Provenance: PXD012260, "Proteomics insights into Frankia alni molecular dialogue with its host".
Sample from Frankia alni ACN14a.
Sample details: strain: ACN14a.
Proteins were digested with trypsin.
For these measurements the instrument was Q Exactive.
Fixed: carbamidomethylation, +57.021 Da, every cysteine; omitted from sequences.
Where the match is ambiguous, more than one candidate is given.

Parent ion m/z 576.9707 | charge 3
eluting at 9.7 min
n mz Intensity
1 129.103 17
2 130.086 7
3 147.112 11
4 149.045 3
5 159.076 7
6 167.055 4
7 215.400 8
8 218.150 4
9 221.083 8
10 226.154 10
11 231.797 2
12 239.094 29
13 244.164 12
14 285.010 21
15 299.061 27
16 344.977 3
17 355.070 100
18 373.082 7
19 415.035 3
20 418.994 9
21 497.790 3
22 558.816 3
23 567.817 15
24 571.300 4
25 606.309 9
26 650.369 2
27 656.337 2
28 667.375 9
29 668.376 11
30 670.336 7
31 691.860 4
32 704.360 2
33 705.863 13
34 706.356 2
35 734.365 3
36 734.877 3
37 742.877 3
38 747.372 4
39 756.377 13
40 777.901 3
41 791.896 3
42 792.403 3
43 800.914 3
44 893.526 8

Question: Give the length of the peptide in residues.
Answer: 15 amino acid residues.

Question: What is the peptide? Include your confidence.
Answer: {"VERDRQQIGEQATAK": "confident, 99%"}

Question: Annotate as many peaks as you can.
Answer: y1 = 147.112; y2 = 218.150; y7 = 704.360; b5 = 656.337; b10 2+ = 606.309; b11 2+ = 670.336; b12 2+ = 705.863; b13 2+ = 756.377; b14 2+ = 791.896; y1-H2O = 129.103; y1-NH3 = 130.086; b13-H2O 2+ = 747.372; precursor-NH3 3+ = 571.300; b14 2+ iso1 = 792.403